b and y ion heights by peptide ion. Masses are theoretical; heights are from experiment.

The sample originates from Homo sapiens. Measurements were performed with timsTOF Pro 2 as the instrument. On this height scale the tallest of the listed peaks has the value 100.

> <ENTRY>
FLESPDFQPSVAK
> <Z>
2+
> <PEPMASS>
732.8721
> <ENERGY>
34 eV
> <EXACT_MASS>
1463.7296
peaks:
#1 218.1499 : 23 [y2]
#2 261.1598 : 24 [b2]
#3 390.2024 : 44 [b3]
#4 477.2344 : 67 [b4]
#5 501.3031 : 26 [y5]
#6 574.2871 : 30 [b5]
#7 629.3617 : 17 [y6]
#8 689.3141 : 13 [b6]
#9 776.4301 : 50 [y7]
#10 836.3825 : 19 [b7]
#11 891.4570 : 9 [y8]
#12 964.4411 : 22 [b8]
#13 988.5098 : 100 [y9]
#14 1075.5419 : 28 [y10]
#15 1148.5259 : 16 [b10]
#16 1204.5845 : 48 [y11]
#17 1247.5942 : 12 [b11]
#18 1317.6685 : 5 [y12]
$$$$

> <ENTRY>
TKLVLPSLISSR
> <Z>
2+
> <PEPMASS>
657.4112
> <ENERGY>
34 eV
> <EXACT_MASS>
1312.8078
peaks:
#1 230.1499 : 19 [b2]
#2 343.2340 : 12 [b3]
#3 349.1830 : 9 [y3]
#4 442.3024 : 12 [b4]
#5 462.2671 : 9 [y4]
#6 555.3865 : 32 [b5]
#7 575.3511 : 14 [y5]
#8 652.4392 : 10 [b6]
#9 662.3832 : 11 [y6]
#10 739.4713 : 8 [b7]
#11 759.4359 : 70 [y7]
#12 852.5553 : 8 [b8]
#13 872.5200 : 100 [y8]
#14 965.6394 : 3 [b9]
#15 971.5884 : 53 [y9]
#16 1084.6725 : 51 [y10]
$$$$

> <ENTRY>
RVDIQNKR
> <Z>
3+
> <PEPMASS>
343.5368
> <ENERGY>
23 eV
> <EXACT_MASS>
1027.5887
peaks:
#1 256.1768 : 17 [b2]
#2 303.2139 : 13 [y2]
#3 371.2037 : 100 [b3]
#4 417.2568 : 22 [y3]
#5 484.2878 : 11 [b4]
#6 545.3154 : 13 [y4]
#7 612.3464 : 18 [b5]
#8 658.3995 : 16 [y5]
#9 726.3893 : 3 [b6]
#10 773.4265 : 12 [y6]
#11 872.4948 : 18 [y7]
$$$$